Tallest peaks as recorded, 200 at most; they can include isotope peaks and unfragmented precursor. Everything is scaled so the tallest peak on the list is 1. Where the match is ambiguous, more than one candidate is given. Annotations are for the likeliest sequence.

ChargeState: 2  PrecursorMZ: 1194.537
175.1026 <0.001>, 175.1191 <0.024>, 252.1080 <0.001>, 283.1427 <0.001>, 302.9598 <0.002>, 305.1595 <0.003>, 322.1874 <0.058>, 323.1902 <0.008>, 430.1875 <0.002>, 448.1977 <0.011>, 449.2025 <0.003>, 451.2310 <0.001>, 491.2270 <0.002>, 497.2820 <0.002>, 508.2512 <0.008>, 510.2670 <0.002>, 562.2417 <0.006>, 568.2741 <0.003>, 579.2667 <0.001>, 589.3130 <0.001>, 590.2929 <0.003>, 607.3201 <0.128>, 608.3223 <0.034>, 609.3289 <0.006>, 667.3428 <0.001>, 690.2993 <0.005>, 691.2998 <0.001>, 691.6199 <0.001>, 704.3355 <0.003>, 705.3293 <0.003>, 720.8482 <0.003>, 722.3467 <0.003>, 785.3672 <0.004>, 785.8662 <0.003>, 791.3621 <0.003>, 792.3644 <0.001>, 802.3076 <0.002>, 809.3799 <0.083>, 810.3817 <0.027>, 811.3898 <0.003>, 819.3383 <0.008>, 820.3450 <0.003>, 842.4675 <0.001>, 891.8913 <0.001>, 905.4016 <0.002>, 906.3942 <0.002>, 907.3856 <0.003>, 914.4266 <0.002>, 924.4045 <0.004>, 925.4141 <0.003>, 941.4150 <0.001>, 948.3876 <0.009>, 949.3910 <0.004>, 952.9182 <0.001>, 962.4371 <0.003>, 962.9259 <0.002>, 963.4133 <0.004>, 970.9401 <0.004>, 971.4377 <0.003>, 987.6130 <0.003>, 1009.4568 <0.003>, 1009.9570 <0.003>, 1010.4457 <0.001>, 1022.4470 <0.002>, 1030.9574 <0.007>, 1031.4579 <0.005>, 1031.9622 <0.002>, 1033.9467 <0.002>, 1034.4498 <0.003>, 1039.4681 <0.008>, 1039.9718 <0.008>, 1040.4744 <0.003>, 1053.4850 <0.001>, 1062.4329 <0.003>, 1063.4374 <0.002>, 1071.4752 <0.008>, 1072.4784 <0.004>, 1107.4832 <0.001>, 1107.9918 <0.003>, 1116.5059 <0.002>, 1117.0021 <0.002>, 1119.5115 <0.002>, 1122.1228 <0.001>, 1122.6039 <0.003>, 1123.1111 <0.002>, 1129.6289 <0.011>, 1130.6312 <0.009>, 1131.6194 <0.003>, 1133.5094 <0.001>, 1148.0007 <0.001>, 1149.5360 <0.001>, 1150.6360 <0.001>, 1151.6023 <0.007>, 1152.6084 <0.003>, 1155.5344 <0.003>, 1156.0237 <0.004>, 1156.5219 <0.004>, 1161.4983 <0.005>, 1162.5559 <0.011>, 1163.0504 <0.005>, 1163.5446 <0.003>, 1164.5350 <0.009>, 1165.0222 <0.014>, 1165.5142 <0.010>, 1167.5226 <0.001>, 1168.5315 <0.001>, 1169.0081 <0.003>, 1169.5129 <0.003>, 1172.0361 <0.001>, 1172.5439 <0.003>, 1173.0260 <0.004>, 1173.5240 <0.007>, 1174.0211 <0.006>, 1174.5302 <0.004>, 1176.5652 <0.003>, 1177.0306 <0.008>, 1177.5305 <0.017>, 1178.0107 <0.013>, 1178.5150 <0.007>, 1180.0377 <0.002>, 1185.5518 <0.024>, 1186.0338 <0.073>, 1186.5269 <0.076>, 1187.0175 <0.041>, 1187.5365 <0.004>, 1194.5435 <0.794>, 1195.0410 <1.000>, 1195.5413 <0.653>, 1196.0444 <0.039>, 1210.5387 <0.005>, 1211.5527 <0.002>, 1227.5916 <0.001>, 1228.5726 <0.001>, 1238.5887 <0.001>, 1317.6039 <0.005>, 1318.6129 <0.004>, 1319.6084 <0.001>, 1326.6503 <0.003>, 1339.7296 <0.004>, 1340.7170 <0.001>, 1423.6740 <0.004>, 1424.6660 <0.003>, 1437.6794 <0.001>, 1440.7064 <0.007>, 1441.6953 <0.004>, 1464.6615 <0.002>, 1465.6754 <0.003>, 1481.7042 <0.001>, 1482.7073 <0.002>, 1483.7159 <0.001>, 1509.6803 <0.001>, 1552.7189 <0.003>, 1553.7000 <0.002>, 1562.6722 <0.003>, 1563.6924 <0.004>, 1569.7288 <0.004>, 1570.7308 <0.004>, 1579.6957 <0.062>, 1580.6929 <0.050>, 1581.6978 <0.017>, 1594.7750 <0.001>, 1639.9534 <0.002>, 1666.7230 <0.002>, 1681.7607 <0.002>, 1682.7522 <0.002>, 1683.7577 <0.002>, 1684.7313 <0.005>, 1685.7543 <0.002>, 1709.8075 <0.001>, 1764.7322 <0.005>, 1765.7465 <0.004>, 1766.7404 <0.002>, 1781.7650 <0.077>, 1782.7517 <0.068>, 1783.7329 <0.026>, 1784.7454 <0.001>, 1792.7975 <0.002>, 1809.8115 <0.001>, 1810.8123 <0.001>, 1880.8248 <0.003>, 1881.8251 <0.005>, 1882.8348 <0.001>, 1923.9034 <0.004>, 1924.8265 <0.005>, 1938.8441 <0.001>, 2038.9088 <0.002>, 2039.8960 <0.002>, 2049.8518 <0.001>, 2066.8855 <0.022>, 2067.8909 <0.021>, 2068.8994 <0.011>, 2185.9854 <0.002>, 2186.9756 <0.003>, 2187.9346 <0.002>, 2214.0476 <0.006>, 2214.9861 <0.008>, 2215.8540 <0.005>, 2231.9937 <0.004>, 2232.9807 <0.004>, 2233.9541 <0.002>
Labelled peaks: 175.1191 y1+, 252.1080 internal-HN, 283.1427 a2+, 305.1595 y2-NH3+, 322.1874 y2+, 323.1902 y2+ isotope, 430.1875 b3-H2O+, 448.1977 b3+, 449.2025 b3+ isotope, 451.2310 y3+, 491.2270 y4-NH3+, 508.2512 y4+, 562.2417 b4+, 589.3130 y5-H2O+, 590.2929 y5-NH3+, 607.3201 y5+, 608.3223 y5+ isotope, 609.3289 y5+ 2nd isotope, 690.2993 b5+, 691.2998 b5+ isotope, 704.3355 y6-H2O+, 720.8482 y12++, 722.3467 y6+, 785.3672 y13++, 785.8662 y13++ isotope, 791.3621 y7-H2O+, 792.3644 y7-H2O+ isotope, 809.3799 y7+, 810.3817 y7+ isotope, 811.3898 y7+ 2nd isotope, 819.3383 b6+, 820.3450 b6+ isotope, 905.4016 y15-NH3++, 906.3942 y8-H2O+, 907.3856 y8-NH3+, 924.4045 y8+, 925.4141 y8+ isotope, 948.3876 b7+, 949.3910 b7+ isotope, 970.9401 y16++, 971.4377 y16++ isotope, 1030.9574 y17-NH3++, 1031.4579 y17-NH3++ isotope, 1031.9622 y17-NH3++ 2nd isotope, 1033.9467 b17++, 1034.4498 b17++ isotope, 1039.4681 y17++, 1039.9718 y17++ isotope, 1040.4744 y17++ 2nd isotope, 1062.4329 b8+, 1063.4374 b8+ isotope, 1071.4752 y9+, 1072.4784 y9+ isotope, 1107.4832 b18++, 1107.9918 b18++ isotope, 1133.5094 a9+, 1161.4983 b9+, 1186.0338 precursor-NH3++, 1186.5269 precursor-NH3++ isotope, 1194.5435 precursor++, 1195.0410 precursor++ isotope, 1195.5413 precursor++ 2nd isotope, 1196.0444 precursor++ 3rd isotope, 1210.5387 y10-NH3+, 1211.5527 y10-NH3+ isotope, 1317.6039 b10+, 1318.6129 b10+ isotope, 1319.6084 b10+ 2nd isotope, 1326.6503 y11+, 1423.6740 y12-NH3+, 1424.6660 y12-NH3+ isotope, 1464.6615 b11+, 1465.6754 b11+ isotope, 1562.6722 b12-NH3+, 1569.7288 y13+, 1570.7308 y13+ isotope, 1579.6957 b12+, 1580.6929 b12+ isotope, 1581.6978 b12+ 2nd isotope, 1666.7230 b13+, 1681.7607 y14-NH3+, 1682.7522 y14-NH3+ isotope, 1683.7577 y14-NH3+ 2nd isotope, 1764.7322 b14-NH3+, 1765.7465 b14-NH3+ isotope, 1766.7404 b14-NH3+ 2nd isotope, 1781.7650 b14+, 1809.8115 y15-NH3+, 1810.8123 y15-NH3+ isotope, 1880.8248 b15+, 1881.8251 b15+ isotope, 1882.8348 b15+ 2nd isotope, 2049.8518 b17-NH3+, 2066.8855 b17+, 2067.8909 b17+ isotope, 2068.8994 b17+ 2nd isotope
ID: YFHNQEENVRFDSDVGEFR
Certainty: 99%
PTMs: none
Cleavages seen: 17 of 18

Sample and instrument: The biological material was derived from Homo sapiens. Sample details: material: high-grade serous ovarian tumour tissue; clinical group: high-grade serous ovarian cancer. Which fragmentation method? HCD.